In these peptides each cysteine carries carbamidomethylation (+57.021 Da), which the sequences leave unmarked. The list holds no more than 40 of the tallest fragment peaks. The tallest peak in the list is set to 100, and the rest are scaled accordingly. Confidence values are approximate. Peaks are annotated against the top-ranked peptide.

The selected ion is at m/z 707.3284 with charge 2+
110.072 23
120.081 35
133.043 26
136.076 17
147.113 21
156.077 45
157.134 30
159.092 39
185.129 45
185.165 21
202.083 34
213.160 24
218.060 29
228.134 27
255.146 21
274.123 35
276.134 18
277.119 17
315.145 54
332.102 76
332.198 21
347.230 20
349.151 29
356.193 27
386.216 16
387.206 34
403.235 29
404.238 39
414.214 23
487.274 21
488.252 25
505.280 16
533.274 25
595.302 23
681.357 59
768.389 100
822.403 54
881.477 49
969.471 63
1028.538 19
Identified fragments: y1 at 147.113 | y3 at 347.230 | y7 at 822.403 | y8 at 969.471 | b2 at 218.060 | b3 at 332.102 | y9-NH3 2+ at 533.274 | a1 at 133.043 | imm F at 120.081
Possible peptides:
1. CGNLFTNMESLK (confident)
PTMs: only the fixed ones; Precursor error: -0.4 ppm; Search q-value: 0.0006; From protein: Zinc finger protein 516 (ZNF516, A0A8V0XYX3); Protein positions: 356-367; Organism: Gallus gallus; Observed mass: 1412.642 Da; Residues the ladder does not order: C1-G2, T6-E9, S10-L11

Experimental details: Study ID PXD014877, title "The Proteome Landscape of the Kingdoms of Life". Sample conditions: organism: Gallus gallus; fraction: high-pH fraction 7. The protein sample was treated with trypsin for digestion. Acquisition: HCD on Q Exactive.